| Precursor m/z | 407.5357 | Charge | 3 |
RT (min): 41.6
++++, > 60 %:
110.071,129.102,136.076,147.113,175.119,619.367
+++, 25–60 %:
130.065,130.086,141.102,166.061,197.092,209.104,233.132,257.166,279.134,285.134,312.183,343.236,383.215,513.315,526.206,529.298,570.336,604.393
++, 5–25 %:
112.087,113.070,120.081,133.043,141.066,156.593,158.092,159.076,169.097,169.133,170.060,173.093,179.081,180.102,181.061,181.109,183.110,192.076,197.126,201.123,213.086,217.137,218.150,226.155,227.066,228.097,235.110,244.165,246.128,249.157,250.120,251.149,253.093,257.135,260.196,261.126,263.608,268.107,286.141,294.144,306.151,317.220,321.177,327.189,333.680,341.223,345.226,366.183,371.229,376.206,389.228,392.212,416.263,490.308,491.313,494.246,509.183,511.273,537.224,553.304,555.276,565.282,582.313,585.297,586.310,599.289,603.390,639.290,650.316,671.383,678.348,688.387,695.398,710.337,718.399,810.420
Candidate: C[Carbamidomethyl]LHDIAQAHR
Estimated probability: 0.99
Modified residues: carbamidomethylation on C1; Formula: C50H81N19O15S; Precursor error: -2.3 ppm; Backbone bonds with an ion: 7 of 9; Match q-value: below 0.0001; Source protein: Proline-rich AKT1 substrate 1 (Akt1s1, Q9D1F4); Protein positions: 61-70; Order not fixed by the main ion series: C1-H3
Fragment ions:
imm. H 110.071
imm. R-NH3 112.087
a1+ 133.043
y2++ 156.593
y1-NH3+ 158.092
y1+ 175.119
b3-H2O++ 197.092
a2+ 246.128
b4++ 263.608
y2+ 312.183
y3-NH3+ 366.183
y3+ 383.215
y4-NH3+ 494.246
y4+ 511.273
b4+ 526.206
y5-NH3+ 565.282
y5+ 582.313
b5+ 639.290
y6+ 695.398
b6+ 710.337
y7+ 810.420

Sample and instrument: Material from Mus musculus was analysed. The peptides result from digestion with trypsin. The peptide ions were fragmented by HCD; the mass spectrometer was Orbitrap Exploris 480.